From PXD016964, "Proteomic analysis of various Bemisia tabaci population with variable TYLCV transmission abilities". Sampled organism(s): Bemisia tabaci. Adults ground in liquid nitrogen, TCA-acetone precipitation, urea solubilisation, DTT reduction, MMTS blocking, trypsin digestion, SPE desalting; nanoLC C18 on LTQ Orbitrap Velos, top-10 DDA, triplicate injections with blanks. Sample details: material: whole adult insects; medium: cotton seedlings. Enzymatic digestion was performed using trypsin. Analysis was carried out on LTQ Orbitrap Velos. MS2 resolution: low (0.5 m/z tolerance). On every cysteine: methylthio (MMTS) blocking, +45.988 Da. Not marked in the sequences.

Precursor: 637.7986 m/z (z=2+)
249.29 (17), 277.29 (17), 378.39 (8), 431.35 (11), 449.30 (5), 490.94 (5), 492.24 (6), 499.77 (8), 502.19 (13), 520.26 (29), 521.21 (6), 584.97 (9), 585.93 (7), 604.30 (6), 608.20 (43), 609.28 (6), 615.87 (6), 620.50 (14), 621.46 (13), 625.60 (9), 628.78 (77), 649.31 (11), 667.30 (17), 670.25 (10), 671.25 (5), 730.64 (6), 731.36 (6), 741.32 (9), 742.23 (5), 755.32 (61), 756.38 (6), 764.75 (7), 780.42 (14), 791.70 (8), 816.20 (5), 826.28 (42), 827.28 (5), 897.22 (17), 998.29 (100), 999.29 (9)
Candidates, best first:
  YITAAFPSACGK (confident, 99%)
Modifications: only the fixed ones
Elemental formula: C57H87N13O16S2
Matched intensity: 77%
Cleavages seen: 5 of 11
Measured neutral mass: 1273.583 Da
Order not shown by the fragments: Y1-I2, P7-K12
Peak labels:
249.29 (17) a2, 277.29 (17) b2, 378.39 (8) y7++ or b3, 431.35 (11) b4-H2O, 449.30 (5) unassigned, 490.94 (5) unassigned, 492.24 (6) a5, 499.77 (8) y10++, 502.19 (13) b5-H2O, 520.26 (29) b5, 521.21 (6) b5 M+1, 584.97 (9) unassigned, 585.93 (7) unassigned, 604.30 (6) unassigned, 608.20 (43) y6, 609.28 (6) y6 M+1, 615.87 (6) unassigned, 620.50 (14) unassigned, 621.46 (13) unassigned, 625.60 (9) unassigned, 628.78 (77) precursor-H2O++, 649.31 (11) b6-H2O, 667.30 (17) b6, 670.25 (10) unassigned, 671.25 (5) unassigned, 730.64 (6) unassigned, 731.36 (6) unassigned, 741.32 (9) unassigned, 742.23 (5) unassigned, 755.32 (61) y7, 756.38 (6) y7 M+1, 764.75 (7) unassigned, 780.42 (14) unassigned, 791.70 (8) unassigned, 816.20 (5) unassigned, 826.28 (42) y8, 827.28 (5) y8 M+1, 897.22 (17) y9, 998.29 (100) y10, 999.29 (9) y10 M+1